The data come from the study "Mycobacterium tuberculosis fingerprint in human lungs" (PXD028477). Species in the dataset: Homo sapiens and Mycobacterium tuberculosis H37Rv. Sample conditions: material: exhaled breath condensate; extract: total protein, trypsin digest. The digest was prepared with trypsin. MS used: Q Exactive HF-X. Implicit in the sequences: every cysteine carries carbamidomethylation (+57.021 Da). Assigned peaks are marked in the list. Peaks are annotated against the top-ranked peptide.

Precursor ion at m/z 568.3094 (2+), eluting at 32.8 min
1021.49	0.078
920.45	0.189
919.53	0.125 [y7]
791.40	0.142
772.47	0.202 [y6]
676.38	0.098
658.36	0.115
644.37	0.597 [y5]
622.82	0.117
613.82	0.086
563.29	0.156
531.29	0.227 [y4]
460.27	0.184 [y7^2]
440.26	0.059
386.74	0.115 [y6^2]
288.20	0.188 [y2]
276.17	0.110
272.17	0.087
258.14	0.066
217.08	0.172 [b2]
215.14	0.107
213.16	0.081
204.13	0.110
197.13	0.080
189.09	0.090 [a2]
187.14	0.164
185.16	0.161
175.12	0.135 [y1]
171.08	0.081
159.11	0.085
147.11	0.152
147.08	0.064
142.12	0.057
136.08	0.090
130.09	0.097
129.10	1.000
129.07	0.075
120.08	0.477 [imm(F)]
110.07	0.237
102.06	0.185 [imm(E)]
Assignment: TDFKLNELR
Probability correct: 0.99
PTMs: none
Error: +0.8 ppm
Intensity explained: 41%
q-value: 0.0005
Source protein: Serotransferrin (TF, Q29443)
Residues: 123-131
Organism: Bos taurus
Observed mass: 1134.604 Da
Specificity: one end was not made by the enzyme
Order not fixed by the main ion series: T1-D2, N6-E7